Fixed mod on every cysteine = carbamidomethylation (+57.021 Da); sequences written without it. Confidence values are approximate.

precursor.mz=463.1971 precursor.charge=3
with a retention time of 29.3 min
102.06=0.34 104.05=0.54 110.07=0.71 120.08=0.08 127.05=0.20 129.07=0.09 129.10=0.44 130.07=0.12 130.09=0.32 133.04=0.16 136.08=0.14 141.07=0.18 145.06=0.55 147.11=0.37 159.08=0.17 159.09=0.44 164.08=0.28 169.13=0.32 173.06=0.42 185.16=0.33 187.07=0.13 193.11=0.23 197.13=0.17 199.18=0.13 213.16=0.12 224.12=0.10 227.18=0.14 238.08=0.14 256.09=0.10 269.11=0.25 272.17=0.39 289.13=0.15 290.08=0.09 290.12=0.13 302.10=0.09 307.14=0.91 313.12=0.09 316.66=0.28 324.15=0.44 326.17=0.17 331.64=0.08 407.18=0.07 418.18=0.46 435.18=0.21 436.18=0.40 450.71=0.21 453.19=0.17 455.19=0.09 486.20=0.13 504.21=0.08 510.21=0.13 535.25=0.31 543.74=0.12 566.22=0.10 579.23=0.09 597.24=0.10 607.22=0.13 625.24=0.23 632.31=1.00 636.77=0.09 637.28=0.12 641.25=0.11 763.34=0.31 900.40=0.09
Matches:
- N[Deamidated]GEWHMPVECK | 0.98
Calculated mass: 1386.5697 Da
Intensity explained: 78%
Cleavages seen: 10 of 10
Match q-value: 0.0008
Source protein: Complement factor H (LOC106595673, A0ABM3CBC1)
Taxon: Salmo salar
Observed mass: 1386.569 Da
Order not fixed by the main ion series: none
Assignments: {"y5": 632.31, "y2": 307.14, "Imm-H": 110.07, "a2": 145.06, "Imm-M": 104.05, "y3-H2O": 418.18, "Imm-W": 159.09, "y1-H2O": 129.10, "WH internal": 324.15, "b2": 173.06, "y3": 436.18, "y1": 147.11, "Imm-E": 102.06, "y1-NH3": 130.09, "PV-CO internal": 169.13, "y6": 763.34, "y4": 535.25, "y5++": 316.66, "HM internal": 269.11, "b5": 625.24, "y7++": 450.71, "EWH-H2O internal": 435.18, "EWH internal": 453.19, "PV internal": 197.13, "PVE internal": 326.17, "GE-CO internal": 159.08, "Imm-C(cam)": 133.04, "y2-H2O": 289.13, "PVEC internal": 486.20, "y2-NH3": 290.12, "GEWH internal": 510.21, "GE internal": 187.07, "b5-H2O": 607.22, "y10++ 13C": 637.28, "y8++": 543.74, "a5": 597.24, "y10++": 636.77, "b3": 302.10, "WHM internal": 455.19, "EC internal": 290.08, "b5++": 313.12, "y7": 900.40}

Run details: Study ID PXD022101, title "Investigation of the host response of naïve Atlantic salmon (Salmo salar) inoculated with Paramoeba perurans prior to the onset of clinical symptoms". This sample is of Salmo salar origin. Recorded for this sample: material: blood serum. The digest was prepared with trypsin. MS instrument: Q Exactive | fragmentation: HCD.